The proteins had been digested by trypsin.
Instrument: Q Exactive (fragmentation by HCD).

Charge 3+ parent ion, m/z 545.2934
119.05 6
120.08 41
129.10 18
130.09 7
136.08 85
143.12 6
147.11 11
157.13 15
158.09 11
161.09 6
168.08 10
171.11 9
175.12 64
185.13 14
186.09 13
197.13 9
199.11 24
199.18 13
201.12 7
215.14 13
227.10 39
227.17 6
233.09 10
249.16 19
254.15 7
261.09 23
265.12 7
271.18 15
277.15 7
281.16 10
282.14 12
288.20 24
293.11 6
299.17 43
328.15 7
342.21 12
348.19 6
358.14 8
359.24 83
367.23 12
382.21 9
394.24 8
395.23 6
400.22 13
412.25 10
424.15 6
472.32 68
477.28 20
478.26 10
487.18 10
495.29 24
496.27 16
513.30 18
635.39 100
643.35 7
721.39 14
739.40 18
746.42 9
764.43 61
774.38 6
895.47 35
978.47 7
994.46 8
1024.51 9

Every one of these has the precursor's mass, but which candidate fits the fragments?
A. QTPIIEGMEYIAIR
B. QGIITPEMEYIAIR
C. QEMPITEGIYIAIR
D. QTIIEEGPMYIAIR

Answer B: QGIITPEMEYIAIR. Matched ions (b and y): 8 for A, 13 for B, 5 for C and 5 for D.

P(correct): 0.99
Matched peaks: 175.12 y1, 288.20 y2, 359.24 y3, 472.32 y4, 635.39 y5, 764.43 y6, 895.47 y7, 1024.51 y8, 186.09 b2, 299.17 b3, 412.25 b4, 513.30 b5, 739.40 b7, 342.21 y3-NH3, 746.42 y6-H2O, 168.08 b2-H2O, 281.16 b3-H2O, 282.14 b3-NH3, 394.24 b4-H2O, 395.23 b4-NH3, 495.29 b5-H2O, 496.27 b5-NH3, 721.39 b7-H2O, 158.09 a2, 271.18 a3, 143.12 internal-GI-CO, 157.13 internal-IA-CO, 171.11 internal-GI, 185.13 internal-IA, 197.13 internal-IT-H2O, 199.11 internal-TP, 199.18 internal-II-CO, 215.14 internal-IT, 227.10 internal-PE, 227.17 internal-II, 233.09 internal-EM-CO, 249.16 internal-YI-CO, 261.09 internal-EM, 265.12 internal-EY-CO, 277.15 internal-YI, 293.11 internal-EY, 328.15 internal-TPE, 348.19 internal-YIA, 358.14 internal-PEM, 424.15 internal-MEY, 487.18 internal-PEME, 136.08 imm Y